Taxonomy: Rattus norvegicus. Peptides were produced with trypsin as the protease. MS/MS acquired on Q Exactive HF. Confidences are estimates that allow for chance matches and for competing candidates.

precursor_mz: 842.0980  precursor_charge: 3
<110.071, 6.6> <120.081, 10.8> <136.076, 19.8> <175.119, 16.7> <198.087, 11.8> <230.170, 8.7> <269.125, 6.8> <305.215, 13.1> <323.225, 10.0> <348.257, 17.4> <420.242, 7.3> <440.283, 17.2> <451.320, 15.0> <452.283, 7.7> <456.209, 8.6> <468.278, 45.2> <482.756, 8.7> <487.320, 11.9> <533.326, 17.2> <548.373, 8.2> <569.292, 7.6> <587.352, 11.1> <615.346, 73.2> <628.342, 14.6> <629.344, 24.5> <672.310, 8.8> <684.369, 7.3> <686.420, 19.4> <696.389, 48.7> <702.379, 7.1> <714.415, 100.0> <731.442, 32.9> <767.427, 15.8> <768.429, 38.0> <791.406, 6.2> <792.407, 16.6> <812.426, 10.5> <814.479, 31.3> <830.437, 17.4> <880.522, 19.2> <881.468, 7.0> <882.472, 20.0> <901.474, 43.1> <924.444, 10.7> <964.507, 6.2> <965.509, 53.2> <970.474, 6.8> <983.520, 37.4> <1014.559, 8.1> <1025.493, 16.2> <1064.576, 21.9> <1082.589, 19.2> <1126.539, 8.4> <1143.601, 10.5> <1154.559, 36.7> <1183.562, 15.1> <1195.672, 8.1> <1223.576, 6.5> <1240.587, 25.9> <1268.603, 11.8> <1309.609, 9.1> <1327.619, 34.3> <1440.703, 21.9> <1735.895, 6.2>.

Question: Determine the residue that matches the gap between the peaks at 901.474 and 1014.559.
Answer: They sit 113.085 apart, and that matches leucine or isoleucine (L/I) (residue mass 113.084).

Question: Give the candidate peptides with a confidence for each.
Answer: (tmtpro)-FYSQAIELNPSNAIYYGNR
Estimated confidence: very high

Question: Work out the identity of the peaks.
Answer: y1 (175.12) | y5 (672.31) | y8 (970.47) | y10 (1154.56) | y11 (1268.60) | b1 (452.28) | b2 (615.35) | b3 (702.38) | b4 (830.44) | b5 (901.47) | b6 (1014.56) | b7 (1143.60) | b3-H2O (684.37) | a2 (587.35) | imm. F (120.08) | imm. Y (136.08) | tag ion (305.22)

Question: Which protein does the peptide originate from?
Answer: Serine/threonine-protein phosphatase 5 (Ppp5c, P53042), residues 50 to 68; it is shared, with other genes numbering 1.